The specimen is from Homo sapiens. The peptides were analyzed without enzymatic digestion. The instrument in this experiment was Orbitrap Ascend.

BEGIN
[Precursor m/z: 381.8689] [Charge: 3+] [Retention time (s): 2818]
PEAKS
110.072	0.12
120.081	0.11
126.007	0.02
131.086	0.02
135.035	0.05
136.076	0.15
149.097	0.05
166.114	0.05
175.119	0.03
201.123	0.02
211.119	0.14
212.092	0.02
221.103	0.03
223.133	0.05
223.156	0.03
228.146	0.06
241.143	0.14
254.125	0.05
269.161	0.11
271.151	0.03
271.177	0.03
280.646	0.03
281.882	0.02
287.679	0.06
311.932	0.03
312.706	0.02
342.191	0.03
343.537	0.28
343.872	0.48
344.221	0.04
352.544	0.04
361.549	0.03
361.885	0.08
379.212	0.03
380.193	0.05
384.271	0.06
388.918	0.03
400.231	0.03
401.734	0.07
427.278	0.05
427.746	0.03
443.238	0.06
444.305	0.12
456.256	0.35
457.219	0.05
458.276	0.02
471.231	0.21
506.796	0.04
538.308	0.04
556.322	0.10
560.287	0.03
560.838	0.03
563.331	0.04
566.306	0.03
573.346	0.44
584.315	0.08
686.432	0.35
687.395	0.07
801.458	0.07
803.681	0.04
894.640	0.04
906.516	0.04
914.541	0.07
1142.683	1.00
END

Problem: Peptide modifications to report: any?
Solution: No, none.

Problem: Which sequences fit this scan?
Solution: NRAELYQHL [high]

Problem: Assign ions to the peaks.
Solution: 110.072 is immonium H; 136.076 is immonium Y; 254.125 is b2-NH3+; 269.161 is y2+; 271.151 is b2+; 280.646 is y4++; 342.191 is b3+; 379.212 is y3-H2O+; 380.193 is y3-NH3+; 443.238 is a4+; 471.231 is b4+; 556.322 is a5+; 560.287 is y4+; 566.306 is b5-H2O+; 584.315 is b5+
Probable co-eluting peptide: ARIDLERRI/3 at m/z 381.23, with 228.146 is b2+; 444.305 is y3+; 456.256 is b4+; 573.346 is y4+; 686.432 is y5+; 801.458 is y6+; 914.541 is y7+